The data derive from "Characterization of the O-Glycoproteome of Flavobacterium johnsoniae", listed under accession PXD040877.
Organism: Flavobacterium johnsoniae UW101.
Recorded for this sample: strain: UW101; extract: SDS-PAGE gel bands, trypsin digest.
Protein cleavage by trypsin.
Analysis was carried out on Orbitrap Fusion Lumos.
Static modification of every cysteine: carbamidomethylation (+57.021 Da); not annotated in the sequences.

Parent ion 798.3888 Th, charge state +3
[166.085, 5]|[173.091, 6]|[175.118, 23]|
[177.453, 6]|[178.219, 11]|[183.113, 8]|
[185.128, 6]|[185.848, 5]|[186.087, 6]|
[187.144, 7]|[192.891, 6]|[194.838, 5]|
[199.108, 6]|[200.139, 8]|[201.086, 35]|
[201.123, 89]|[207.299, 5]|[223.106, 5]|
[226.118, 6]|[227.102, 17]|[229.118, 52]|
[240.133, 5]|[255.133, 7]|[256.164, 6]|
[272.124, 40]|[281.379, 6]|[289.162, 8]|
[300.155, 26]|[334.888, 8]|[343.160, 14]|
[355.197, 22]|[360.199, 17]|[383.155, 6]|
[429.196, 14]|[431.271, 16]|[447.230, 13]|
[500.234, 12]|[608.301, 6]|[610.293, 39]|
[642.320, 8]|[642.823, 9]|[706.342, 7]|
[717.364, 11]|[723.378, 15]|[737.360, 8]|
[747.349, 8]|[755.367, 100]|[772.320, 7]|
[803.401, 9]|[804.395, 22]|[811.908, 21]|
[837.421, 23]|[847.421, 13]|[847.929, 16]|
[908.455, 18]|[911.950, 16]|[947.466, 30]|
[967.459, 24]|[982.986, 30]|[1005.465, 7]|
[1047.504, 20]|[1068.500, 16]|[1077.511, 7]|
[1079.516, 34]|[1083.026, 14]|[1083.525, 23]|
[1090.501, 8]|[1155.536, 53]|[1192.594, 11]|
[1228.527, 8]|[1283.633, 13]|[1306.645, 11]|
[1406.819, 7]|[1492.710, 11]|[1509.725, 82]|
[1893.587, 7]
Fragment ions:
y13++	755.367
a2+	201.123
y13+	1509.725
y10+	1155.536
b2+	229.118
internal-AEA	272.124
internal-AE	201.086
y17++	947.466
y18++	982.986
b3+	300.155
y8+	967.459
y1+	175.118
y20++ isotope	1083.525
y7+	804.395
internal-PEK	355.197
y14++	811.908
y19++	1047.504
internal-PE	227.102
y16++	911.950
y9+	1068.500
y3+	431.271
y15++ isotope	847.929
internal-AEAA	343.160
y20++	1083.026
b4+	429.196
y15++	847.421
y11+	1283.633
b5+	500.234
y6+	717.364
y13-NH3+	1492.710
y14-NH3++	803.401
y11++ isotope	642.823
y11++	642.320
internal-PEKSTY	706.342
internal-LA	185.128
internal-AE-CO	173.091
internal-PE-CO	199.108
Candidates:
* DLAEAAEALPEKSTYSGNDKQR | firm, 99%
Modified residues: none
Elemental formula: C100H161N29O39
Monoisotopic mass: 2392.1506 Da
Mass error: -2.5 ppm
Cleavages seen: 16 of 21
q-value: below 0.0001
Protein: RagB/SusD domain protein (Fjoh_3524, A5FE35)
Observed mass: 2392.145 Da
Residues the ladder does not order: D1-L2, P10-E11, G17-D19, K20-Q21